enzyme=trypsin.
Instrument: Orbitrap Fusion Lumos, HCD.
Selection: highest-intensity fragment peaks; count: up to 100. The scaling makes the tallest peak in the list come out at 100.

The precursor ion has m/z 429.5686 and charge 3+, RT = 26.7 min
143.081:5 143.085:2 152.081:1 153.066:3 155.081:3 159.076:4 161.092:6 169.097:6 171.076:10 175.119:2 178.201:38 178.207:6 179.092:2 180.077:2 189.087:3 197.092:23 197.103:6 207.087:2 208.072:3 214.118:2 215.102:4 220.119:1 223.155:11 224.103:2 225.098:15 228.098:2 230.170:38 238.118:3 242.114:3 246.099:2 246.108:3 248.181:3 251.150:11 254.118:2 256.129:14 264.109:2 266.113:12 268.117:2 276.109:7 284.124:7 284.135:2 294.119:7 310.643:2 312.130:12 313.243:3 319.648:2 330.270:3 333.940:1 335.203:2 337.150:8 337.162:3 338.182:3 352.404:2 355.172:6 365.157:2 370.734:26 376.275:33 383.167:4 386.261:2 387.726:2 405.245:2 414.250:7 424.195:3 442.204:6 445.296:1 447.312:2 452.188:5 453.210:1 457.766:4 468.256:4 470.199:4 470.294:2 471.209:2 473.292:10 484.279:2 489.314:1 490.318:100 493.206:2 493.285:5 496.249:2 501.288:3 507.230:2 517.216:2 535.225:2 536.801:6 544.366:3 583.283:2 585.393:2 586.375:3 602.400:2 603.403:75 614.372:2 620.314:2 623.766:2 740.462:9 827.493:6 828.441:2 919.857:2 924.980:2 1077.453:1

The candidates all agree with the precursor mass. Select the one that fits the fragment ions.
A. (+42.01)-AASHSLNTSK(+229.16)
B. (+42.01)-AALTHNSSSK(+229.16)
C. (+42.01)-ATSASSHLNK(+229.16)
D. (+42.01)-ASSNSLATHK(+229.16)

Choose C, (+42.01)-ATSASSHLNK(+229.16). Matching b and y ions: 1 for A, 1 for B, 11 for C and 2 for D.

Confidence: very strong
Peaks accounted for:
| m/z | ion |
|---|---|
| 159.076 | int(SA) |
| 161.092 | int(TS-CO) |
| 171.076 | int(TS-H2O) |
| 189.087 | int(TS) |
| 197.092 | b2-H2O |
| 197.103 | int(SH-CO) |
| 207.087 | int(SH-H2O) |
| 215.102 | b2 |
| 223.155 | int(HL-CO) |
| 225.098 | int(SH) |
| 228.098 | int(SAS-H2O) |
| 230.170 | intact tag |
| 246.108 | int(SAS) |
| 251.150 | int(HL) |
| 284.124 | b3-H2O |
| 294.119 | int(SSH-H2O) |
| 312.130 | int(SSH) |
| 338.182 | int(SHL) |
| 370.734 | y4 2+ |
| 376.275 | y1 |
| 383.167 | int(ASSH) |
| 405.245 | y5-H2O 2+ |
| 414.250 | y5 2+ |
| 457.766 | y6 2+ |
| 473.292 | y2-NH3 |
| 484.279 | y7-H2O 2+ |
| 490.318 | y2 |
| 493.285 | y7 2+ |
| 536.801 | y8 2+ |
| 585.393 | y3-H2O |
| 586.375 | y3-NH3 |
| 603.403 | y3 |
| 740.462 | y4 |
| 827.493 | y5 |